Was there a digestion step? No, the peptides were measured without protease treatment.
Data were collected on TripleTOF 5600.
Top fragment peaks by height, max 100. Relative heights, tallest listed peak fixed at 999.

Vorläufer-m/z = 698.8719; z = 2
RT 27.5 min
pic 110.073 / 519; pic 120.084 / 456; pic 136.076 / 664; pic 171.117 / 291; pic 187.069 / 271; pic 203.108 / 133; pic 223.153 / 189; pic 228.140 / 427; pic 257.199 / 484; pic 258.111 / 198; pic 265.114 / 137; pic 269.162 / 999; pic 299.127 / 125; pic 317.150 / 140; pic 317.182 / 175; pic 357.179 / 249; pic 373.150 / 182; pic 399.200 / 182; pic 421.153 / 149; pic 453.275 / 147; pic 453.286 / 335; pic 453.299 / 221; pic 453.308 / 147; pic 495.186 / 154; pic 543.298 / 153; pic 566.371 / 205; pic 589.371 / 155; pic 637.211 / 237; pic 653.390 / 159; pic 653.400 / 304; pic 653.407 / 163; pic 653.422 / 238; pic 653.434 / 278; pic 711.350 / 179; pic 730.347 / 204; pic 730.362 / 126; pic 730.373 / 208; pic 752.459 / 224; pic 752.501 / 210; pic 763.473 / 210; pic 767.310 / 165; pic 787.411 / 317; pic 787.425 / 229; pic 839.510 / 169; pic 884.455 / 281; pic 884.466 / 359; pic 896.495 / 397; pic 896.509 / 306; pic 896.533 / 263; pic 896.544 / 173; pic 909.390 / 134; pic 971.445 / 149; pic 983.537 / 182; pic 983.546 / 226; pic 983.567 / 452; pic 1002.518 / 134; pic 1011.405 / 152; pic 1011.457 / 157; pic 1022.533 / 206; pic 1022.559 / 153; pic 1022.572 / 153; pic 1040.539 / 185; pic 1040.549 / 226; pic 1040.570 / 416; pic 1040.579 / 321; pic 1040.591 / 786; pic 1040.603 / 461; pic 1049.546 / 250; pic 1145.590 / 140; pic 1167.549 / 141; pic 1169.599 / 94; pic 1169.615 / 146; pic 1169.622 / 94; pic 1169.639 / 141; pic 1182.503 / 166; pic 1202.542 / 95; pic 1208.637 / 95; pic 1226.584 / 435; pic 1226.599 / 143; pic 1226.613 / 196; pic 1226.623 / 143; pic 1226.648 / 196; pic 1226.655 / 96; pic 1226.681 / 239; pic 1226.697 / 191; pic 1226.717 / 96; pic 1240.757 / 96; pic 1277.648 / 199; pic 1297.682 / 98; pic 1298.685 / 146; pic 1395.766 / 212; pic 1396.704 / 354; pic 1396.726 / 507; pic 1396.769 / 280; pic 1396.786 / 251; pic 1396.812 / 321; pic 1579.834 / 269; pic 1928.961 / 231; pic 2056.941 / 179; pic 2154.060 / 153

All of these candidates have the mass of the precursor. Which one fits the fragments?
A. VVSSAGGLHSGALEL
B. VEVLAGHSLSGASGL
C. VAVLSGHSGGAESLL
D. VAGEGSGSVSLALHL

Which one? D, VAGEGSGSVSLALHL. Matches (b and y ions) = 2 for A, 2 for B, 2 for C and 13 for D.

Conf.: secure, 99%
Annotated peaks:
269.162 y2+
453.286 y4+
566.371 y5+
653.400 y6+
752.459 y7+
839.510 y8+
896.509 y9+
983.546 y10+
1040.570 y11+
1169.615 y12+
1226.648 y13+
1297.682 y14+
357.179 b4+
1022.559 y11-H2O+
1208.637 y13-H2O+
110.073 Imm-H
1298.685 y14+ 13C